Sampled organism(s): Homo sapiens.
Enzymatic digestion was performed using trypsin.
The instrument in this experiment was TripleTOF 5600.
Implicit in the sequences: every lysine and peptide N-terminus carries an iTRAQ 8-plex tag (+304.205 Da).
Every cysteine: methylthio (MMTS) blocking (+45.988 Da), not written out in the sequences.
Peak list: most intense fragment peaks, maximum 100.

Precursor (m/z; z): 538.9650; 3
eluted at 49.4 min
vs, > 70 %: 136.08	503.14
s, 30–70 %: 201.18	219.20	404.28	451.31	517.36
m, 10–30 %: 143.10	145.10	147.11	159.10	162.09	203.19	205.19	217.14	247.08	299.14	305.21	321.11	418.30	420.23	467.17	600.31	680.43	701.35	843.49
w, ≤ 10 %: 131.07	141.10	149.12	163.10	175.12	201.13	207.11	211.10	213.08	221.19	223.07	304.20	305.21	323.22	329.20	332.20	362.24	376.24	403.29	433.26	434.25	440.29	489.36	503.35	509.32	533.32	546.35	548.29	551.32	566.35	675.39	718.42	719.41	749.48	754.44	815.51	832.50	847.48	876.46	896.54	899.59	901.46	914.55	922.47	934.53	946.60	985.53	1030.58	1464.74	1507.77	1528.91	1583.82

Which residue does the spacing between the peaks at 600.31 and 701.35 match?
Between the peaks lies a gap of 101.04, matching threonine (T), for which the residue mass is 101.05.

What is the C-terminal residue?
K (lysine).

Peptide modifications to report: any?
No modifications to list.

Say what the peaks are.
y1 +K 451.31 | y2 +C 600.31 | y3 +T 701.35 | b1 +V 404.28 | b2 +L 517.36 | b3 +Y 680.43 | b4 +Y 843.49 | Imm-Y 136.08 | intact tag 305.21

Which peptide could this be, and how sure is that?
VLYYATCK (very strong, 99%)

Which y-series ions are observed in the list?
y1, y2 and y3.

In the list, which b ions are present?
b1, b2, b3 and b4.

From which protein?
Laminin subunit beta-3 (LAMB3, Q13751), residues 1165 to 1172.

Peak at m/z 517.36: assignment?
Assignment for m/z 517.36: b2, i.e. the first 2 residues (VL), charge 1+.